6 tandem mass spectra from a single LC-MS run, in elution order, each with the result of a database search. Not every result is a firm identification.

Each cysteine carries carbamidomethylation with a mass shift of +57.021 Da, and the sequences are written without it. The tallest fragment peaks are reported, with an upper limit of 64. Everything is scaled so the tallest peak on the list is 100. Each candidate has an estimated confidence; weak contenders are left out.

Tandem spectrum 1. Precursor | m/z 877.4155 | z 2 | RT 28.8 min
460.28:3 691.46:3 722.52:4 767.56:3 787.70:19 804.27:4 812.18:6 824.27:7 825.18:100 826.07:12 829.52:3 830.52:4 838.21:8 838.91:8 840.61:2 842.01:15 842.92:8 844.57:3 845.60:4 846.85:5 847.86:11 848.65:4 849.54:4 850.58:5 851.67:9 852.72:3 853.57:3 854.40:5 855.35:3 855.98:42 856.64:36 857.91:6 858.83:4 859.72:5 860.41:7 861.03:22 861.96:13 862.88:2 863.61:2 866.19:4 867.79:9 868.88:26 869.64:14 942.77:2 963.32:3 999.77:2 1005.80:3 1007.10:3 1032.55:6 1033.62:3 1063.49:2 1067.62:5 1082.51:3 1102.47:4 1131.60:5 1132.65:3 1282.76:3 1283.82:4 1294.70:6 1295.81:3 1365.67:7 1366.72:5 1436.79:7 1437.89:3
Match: [Carbamyl]-HHAAYVNNLNATEEK
Match confidence: 40%
What each peak is:
ion	m/z
y14(2+)	787.70
y13	1436.79
y12	1365.67
y9	1032.55
y11	1294.70
y10	1131.60
y12 M+1	1366.72
b6	722.52
y10 M+1	1132.65
y13 M+1	1437.89
y11 M+1	1295.81
y9 M+1	1033.62
y6	691.46
b4	460.28
b9	1063.49

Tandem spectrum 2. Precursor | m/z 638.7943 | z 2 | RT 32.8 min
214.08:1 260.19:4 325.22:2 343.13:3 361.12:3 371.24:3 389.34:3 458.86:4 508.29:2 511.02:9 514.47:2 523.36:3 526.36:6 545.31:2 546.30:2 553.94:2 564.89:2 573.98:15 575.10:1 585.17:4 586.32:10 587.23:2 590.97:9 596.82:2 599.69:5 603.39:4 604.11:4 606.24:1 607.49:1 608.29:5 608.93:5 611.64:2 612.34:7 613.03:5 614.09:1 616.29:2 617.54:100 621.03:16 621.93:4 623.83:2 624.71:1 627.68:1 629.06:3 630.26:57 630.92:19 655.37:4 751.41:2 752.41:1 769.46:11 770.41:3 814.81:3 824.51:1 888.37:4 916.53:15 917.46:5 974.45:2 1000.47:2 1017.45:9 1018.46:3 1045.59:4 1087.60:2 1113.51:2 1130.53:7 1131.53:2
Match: [Carbamyl]-STEFNEHELK
Match confidence: 90%
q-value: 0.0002
What each peak is:
ion	m/z
prec-H2O(2+)	630.26
y9(2+)	573.98
y7	916.53
y6	769.46
b8	1017.45
b9	1130.53
y4	526.36
y7 M+1	917.46
b7	888.37
y2	260.19
y8	1045.59
y7(2+)	458.86
y5	655.37
y8(2+)	523.36
b3	361.12
b3-H2O	343.13
b8 M+1	1018.46
y3-H2O	371.24
y3	389.34
y6 M+1	770.41
b8-NH3	1000.47
b9 M+1	1131.53

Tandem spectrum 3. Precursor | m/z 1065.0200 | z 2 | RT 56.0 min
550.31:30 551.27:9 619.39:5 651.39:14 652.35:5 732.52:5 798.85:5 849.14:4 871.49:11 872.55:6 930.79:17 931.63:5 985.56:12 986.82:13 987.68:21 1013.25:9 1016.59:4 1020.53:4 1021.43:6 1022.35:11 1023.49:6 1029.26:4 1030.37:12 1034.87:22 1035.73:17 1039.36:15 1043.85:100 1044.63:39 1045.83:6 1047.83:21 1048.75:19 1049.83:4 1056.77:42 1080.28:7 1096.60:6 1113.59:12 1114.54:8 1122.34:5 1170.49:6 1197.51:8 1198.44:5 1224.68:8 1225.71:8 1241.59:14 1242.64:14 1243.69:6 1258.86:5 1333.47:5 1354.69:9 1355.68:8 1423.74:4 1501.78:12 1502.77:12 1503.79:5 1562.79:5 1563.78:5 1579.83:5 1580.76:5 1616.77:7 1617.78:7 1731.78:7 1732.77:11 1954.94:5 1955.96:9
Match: [Carbamyl]-LIKDDFLQQNGYTPYDR
Match confidence: 90%
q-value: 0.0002
What each peak is:
ion	m/z
y4	550.31
y15(2+)	930.79
y10	1241.59
y10 M+1	1242.64
y5	651.39
y12 M+1	1502.77
y9	1113.59
y12	1501.78
y8	985.56
y7 or b7-NH3	871.49
y11	1354.69
y4 M+1	551.27
y16-NH3	1955.96
y11 M+1	1355.68
y9 M+1	1114.54
y10-NH3	1224.68
y14	1731.78
y13 M+1	1617.78
y13	1616.77
y9-NH3	1096.60
b13-NH3	1562.79
y5 M+1	652.35
b13 M+1	1580.76
b13	1579.83
b13-NH3 M+1	1563.78
b16	1954.94
b10	1258.86
b8	1016.59

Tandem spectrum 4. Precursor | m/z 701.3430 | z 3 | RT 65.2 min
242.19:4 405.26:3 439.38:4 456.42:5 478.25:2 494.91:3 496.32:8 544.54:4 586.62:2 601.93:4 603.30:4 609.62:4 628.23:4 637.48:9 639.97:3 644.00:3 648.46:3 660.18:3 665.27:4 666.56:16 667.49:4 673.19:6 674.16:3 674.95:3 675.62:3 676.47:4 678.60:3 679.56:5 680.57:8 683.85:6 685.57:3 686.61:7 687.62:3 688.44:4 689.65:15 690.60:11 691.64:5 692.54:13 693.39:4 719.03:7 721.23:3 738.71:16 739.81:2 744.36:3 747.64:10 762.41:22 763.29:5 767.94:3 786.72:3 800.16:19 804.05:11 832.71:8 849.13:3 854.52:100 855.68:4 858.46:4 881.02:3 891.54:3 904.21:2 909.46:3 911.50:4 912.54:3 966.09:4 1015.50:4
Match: [Carbamyl]-FTHGFQNIVDAYGIGTYR
Match confidence: 35%
What each peak is:
ion	m/z
y14-H2O(2+)	800.16
y6	666.56
b13-H2O(2+)	738.71
b14(2+)	804.05
b13(2+)	747.64
b11(2+)	637.48
y4	496.32
y3	439.38
y6 M+1	667.49
y9	1015.50
y6-H2O	648.46

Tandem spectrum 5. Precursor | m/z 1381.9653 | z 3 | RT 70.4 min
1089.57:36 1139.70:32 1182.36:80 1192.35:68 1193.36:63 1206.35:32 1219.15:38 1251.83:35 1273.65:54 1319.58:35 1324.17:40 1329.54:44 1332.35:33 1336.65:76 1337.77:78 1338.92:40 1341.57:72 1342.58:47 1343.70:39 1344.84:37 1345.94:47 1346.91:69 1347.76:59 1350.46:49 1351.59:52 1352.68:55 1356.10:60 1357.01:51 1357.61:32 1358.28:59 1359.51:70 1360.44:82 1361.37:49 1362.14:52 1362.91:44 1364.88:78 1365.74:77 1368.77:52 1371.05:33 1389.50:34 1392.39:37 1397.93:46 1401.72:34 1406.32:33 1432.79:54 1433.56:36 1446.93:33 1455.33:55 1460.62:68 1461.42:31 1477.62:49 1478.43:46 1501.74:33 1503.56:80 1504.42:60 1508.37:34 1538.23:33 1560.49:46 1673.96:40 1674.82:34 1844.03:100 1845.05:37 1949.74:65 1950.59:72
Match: IPDPSTWNLNPDASYVYFCAN[Deamidated]ETVHGVEFDFVPDVK
Match confidence: 30%
Other possibilities: IPDPSTWNLN[Deamidated]PDASYVYFCANETVHGVEFDFVPDVK (5%)
Positional isomers that this scan does not fully resolve.
What each peak is under the best match:
ion	m/z
b32(2+)	1844.03
y26(2+)	1503.56
y25(2+)	1455.33
y23(2+)	1362.14
y24(2+)	1397.93

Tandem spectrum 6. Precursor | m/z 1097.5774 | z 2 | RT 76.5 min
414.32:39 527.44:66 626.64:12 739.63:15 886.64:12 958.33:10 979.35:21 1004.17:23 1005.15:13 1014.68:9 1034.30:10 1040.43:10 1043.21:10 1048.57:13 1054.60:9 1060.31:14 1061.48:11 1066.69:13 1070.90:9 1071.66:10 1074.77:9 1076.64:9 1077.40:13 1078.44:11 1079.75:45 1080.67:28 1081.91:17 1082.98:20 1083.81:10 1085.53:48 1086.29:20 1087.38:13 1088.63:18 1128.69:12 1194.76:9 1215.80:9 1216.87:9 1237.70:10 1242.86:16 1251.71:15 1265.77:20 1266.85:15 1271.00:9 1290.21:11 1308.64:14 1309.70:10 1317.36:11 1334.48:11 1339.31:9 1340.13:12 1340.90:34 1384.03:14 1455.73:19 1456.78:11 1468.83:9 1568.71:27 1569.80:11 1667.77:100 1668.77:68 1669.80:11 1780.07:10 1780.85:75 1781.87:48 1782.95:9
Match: [Carbamyl]-FMALICEASGGGAFLVLPLGK
Match confidence: 90%
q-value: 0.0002
What each peak is:
ion	m/z
b16	1667.77
b17	1780.85
b16 M+1	1668.77
y5	527.44
b17 M+1	1781.87
y4	414.32
b15	1568.71
b8	979.35
b14	1455.73
prec-H2O(2+)	1088.63
y7	739.63
b13	1308.64
b9-H2O	1048.57
b9	1066.69
y12	1128.69
y6	626.64
y8	886.64
b14 M+1	1456.78
b15 M+1	1569.80
b13 M+1	1309.70
b12	1237.70
y11	1071.66
y10	1014.68
y11-NH3	1054.60
y13	1215.80
y13 M+1	1216.87

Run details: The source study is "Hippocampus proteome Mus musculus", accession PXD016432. The origin of the sample is Mus musculus. The peptides result from digestion with trypsin. Fragment spectra were generated by CID and measured on Orbitrap Fusion ETD. Fragment tolerance: 0.5 m/z.